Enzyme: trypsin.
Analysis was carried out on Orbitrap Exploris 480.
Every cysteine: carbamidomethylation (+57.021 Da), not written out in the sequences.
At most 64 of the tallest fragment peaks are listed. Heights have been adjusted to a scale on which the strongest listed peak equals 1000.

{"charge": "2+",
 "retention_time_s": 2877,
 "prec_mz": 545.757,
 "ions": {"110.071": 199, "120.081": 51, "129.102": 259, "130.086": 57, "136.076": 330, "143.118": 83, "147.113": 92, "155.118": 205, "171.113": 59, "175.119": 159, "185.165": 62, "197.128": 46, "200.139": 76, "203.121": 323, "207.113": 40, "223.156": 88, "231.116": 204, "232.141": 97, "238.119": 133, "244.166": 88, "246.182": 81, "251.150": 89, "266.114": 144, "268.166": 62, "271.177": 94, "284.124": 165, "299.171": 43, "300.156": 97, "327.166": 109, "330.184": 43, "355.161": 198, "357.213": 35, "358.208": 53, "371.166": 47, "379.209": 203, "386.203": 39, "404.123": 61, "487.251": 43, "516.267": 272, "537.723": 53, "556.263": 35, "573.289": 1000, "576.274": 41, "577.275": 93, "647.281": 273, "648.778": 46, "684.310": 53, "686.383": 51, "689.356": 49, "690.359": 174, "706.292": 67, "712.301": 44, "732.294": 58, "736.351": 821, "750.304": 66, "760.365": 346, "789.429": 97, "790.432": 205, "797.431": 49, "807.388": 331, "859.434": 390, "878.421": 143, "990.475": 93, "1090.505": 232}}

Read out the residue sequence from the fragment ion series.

The precursor ion at m/z 545.757 carries charge 2+, so its neutral mass is 1089.499 Da.

From a start of water plus a proton (19.018), the y ions read from the C-terminal end:
y1 175.119: +156.101 = R
y2 232.141: +57.022 = G
y3 379.209: +147.068 = F
y4 516.267: +137.058 = H
y5 573.289: +57.022 = G
y6 736.351: +163.062 = Y
y7 807.388: +71.037 = A
y8 878.421: +71.033 = A
Mass difference, last y ion to MH+: 212.09 = a gap that fits D + P (order open)

b ladder (N-terminus first), start = proton (1.007):
b? 284.124: +283.117 = a gap that fits P + W (order open)
b? 355.161: +71.037 = A
b? 712.301: +357.140 = a stretch of undetermined residues
How far from the last b ion to MH+ minus water? 360.20 = a stretch of undetermined residues

Together the steps give [212.09 Da]AAYGHFGR, with each open stretch written as its mass.

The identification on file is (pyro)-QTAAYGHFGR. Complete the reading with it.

212.09: (pyro)-QT, 212.080 by calculation
Its calculated mass is 1089.499 Da, and the precursor gives 1089.499.

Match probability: 99%
Ion assignments: [(175.119, "y1"), (232.141, "y2"), (379.209, "y3"), (516.267, "y4"), (573.289, "y5"), (736.351, "y6"), (807.388, "y7"), (878.421, "y8"), (284.124, "b3"), (355.161, "b4"), (712.301, "b7"), (556.263, "y5-NH3"), (266.114, "b3-H2O"), (327.166, "a4"), (684.310, "a7"), (1090.505, "precursor"), (110.071, "immonium H"), (120.081, "immonium F"), (136.076, "immonium Y")]
Probably co-isolated: VMVICENPK [z=2] - y1 147.113, b2 231.116, y2 244.166, b3 330.184, y3 358.208, y4 487.251, y5 647.281, y6 760.365, y7 859.434, y8 990.475